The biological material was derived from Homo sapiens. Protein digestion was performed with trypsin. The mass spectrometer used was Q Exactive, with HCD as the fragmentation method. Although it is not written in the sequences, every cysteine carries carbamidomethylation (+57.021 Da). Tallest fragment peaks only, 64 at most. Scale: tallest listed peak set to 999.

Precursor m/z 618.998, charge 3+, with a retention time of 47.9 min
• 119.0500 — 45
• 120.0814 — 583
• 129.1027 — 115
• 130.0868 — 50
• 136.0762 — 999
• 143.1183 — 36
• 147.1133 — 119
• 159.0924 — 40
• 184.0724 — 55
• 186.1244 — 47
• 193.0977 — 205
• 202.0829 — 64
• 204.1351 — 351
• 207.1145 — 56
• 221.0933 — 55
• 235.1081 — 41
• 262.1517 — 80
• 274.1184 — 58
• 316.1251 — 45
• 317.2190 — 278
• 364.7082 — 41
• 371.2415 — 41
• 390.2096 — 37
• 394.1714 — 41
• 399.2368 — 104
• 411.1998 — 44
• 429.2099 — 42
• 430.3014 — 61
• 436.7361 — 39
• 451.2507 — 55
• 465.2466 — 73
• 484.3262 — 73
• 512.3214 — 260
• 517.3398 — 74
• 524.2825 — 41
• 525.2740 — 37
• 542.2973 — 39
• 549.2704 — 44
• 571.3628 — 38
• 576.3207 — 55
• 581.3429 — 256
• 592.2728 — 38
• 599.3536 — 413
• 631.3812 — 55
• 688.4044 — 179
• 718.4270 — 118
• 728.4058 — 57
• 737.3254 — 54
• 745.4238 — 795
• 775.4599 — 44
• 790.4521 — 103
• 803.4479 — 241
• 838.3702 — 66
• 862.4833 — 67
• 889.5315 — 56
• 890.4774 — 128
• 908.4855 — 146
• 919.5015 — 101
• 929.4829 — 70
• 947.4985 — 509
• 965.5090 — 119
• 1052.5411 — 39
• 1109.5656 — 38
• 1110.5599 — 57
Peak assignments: y1 +K (147.1133) | y2 +G (204.1351) | y3 +L (317.2190) | y4 +L (430.3014) | y5 +S (517.3398) | y6 +N (631.3812) | y7 +G (688.4044) | y8 +G (745.4238) | y9 +Y (908.4855) | y10 +G (965.5090) | y11 +S (1052.5411) | y12 +G (1109.5656) | b3 +REI (399.2368) | b4 +I (512.3214) | b5 +S (599.3536) | b7 +FG (803.4479) | b8 +S (890.4774) | b9 +G (947.4985) | b10 +Y (1110.5599) | y1-H2O (129.1027) | y1-NH3 (130.0868) | y2-H2O (186.1244) | b5-H2O (581.3429) | b6-H2O (728.4058) | b6-H2O²⁺ (364.7082) | b8-H2O²⁺ (436.7361) | b9-H2O (929.4829) | b9-H2O²⁺ (465.2466) | a3 (371.2415) | a4 (484.3262) | a5 (571.3628) | a8 (862.4833) | a9 (919.5015) | NS-H2O internal (184.0724) | GY-CO internal (193.0977) | NS internal (202.0829) | SF-CO internal (207.1145) | GY internal (221.0933) | SF internal (235.1081) | GGNS internal (316.1251) | F immonium (120.0814) | Y immonium (136.0762)
Peptide call: REIISFGSGYGGNSLLGK [confident, 99%]
Modifications: none
Monoisotopic mass: 1853.9636 Da
Backbone bonds with an ion: 15 of 17
Order not shown by the fragments: R1-I3